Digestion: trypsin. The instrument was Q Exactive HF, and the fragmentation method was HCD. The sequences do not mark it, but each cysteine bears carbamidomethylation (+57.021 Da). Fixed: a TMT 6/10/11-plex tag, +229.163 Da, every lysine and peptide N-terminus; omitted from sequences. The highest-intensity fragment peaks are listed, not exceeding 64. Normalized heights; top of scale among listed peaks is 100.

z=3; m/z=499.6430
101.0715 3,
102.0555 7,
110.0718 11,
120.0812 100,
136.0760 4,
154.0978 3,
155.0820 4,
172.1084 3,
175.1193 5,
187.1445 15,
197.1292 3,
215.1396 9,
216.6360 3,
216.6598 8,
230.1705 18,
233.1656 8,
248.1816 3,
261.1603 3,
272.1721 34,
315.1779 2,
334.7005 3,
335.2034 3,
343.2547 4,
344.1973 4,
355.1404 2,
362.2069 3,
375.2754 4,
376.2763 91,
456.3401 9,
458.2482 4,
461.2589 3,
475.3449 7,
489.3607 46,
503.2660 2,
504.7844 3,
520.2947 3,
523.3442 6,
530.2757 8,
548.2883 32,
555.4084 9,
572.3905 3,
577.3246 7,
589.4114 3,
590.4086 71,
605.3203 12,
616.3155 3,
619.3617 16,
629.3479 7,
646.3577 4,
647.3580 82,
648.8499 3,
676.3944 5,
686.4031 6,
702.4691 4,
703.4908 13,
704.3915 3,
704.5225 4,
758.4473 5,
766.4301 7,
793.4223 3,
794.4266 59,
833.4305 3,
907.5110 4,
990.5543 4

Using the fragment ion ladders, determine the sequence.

Precursor (3+) at m/z 499.6430: neutral mass 1495.907 Da.

Beginning at water plus a proton (19.018), read the y ions from the C-terminus:
y1 376.2763: +357.2585 = K(+229.16)
y2 489.3607: +113.0844 = L/I
y3 590.4086: +101.0479 = T
y4 703.4908: +113.0822 = L/I
From the final y ion to the full peptide (MH+): 793.42 = a gap that this step does not resolve

Stepping through the b ions from the N-terminus, beginning from a proton (1.007):
b? 461.2589: +460.2516 = a gap that this step does not resolve
b? 548.2883: +87.0294 = S
b? 647.3580: +99.0697 = V
b? 794.4266: +147.0686 = F
b? 907.5110: +113.0844 = L/I
Last b -> MH+ - H2O (whole peptide): 571.39 = a gap that this step does not resolve

Result: {460.2516}SVFLTLK, incomplete where a mass is shown. L stands for leucine or isoleucine, which have the same mass.

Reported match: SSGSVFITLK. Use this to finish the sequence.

460.2516: (+229.16)-SSG, 460.248 by calculation
Total: 1495.902 Da calculated, 1495.907 Da from the precursor.

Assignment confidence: very high, 99%
Annotated peaks:
120.08  immonium F
187.14  internal IT-CO
197.13  internal IT-H2O
215.14  internal IT
230.17  tag ion
233.17  internal FI-CO
261.16  internal FI
344.20  internal FIT-H2O
362.21  internal FIT
376.28  y1
461.26  b3
489.36  y2
520.29  a4
530.28  b4-H2O
548.29  b4
590.41  y3
619.36  a5
629.35  b5-H2O
647.36  b5
703.49  y4
766.43  a6
794.43  b6
907.51  b7
990.55  b8-H2O